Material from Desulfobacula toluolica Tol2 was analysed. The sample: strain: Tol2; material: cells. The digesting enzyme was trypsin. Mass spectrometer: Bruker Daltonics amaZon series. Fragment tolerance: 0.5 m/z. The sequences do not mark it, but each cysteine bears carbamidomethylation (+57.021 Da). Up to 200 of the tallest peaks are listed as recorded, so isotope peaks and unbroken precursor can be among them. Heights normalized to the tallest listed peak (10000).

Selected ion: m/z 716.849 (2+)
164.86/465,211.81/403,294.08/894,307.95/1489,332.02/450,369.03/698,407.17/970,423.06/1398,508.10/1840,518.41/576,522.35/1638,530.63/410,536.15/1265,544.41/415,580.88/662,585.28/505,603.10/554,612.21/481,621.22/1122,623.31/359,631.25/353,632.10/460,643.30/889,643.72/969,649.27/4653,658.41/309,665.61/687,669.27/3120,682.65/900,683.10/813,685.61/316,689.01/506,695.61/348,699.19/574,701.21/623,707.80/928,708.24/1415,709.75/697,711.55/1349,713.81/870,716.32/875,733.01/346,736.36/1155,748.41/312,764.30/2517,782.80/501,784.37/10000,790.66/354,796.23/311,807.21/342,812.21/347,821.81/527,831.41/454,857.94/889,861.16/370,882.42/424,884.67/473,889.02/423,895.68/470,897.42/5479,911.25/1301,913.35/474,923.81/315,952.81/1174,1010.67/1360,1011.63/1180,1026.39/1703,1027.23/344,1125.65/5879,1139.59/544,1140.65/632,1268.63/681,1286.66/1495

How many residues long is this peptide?
Number of residues: 11.

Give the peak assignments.
784.37 y6, 1125.65 y9, 897.42 y7, 649.27 b5, 669.27 y5, 764.30 b6, 508.10 a4, 1026.39 b8, 522.35 y4, 1286.66 b10, 307.95 b2, 423.06 b3, 1010.67 y8, 911.25 b7, 536.15 b4, 736.36 a6, 621.22 a5, 407.17 y3, 707.80 precursor-18^2, 294.08 y2, 643.30 y10^2, 1139.59 b9, 631.25 b5-18, 1027.23 b8+i

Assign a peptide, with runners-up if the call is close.
1) FCDLLDFDLFK, probability 99%